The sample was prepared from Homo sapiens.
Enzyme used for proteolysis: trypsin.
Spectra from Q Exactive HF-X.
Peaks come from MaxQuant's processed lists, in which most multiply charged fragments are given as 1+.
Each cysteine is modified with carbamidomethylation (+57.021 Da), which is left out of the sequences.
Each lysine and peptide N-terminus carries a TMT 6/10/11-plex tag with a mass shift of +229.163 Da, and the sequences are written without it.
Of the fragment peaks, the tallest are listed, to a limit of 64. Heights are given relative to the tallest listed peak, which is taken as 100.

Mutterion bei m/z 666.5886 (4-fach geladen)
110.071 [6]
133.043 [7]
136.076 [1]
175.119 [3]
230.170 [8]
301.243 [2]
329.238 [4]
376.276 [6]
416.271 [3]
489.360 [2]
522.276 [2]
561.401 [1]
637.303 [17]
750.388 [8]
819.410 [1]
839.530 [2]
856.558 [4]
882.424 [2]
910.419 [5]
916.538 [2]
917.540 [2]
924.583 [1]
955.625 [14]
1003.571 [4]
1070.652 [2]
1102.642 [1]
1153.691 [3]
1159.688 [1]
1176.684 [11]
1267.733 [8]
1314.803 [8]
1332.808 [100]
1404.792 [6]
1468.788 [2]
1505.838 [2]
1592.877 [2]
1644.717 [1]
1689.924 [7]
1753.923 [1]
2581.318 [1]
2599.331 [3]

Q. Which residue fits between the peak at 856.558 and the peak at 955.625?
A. Measured gap 99.067 versus residue mass 99.068: a match to valine (V).

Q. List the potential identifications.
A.
  YEDICPSTHNM(+15.99)DVPNIKR: 99%

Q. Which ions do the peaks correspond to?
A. b3 at 637.30 | y6 at 955.63 | b4 at 750.39 | y9-CH4SO at 1267.73 | whole tag at 230.17 | immonium C(cam) at 133.04 | y13-CH4SO at 1689.92 | y10-CH4SO at 1404.79 | immonium H at 110.07 | b5 at 910.42 | y5 at 856.56 | y8-CH4SO at 1153.69 | y1 at 175.12 | y11-CH4SO at 1505.84 | y10 at 1468.79 | y5-NH3 at 839.53 | y12-CH4SO at 1592.88 | y7 at 1070.65 | a5 at 882.42 | b2 at 522.28 | y13 at 1753.92 | immonium Y at 136.08 | b12-CH4SO at 1644.72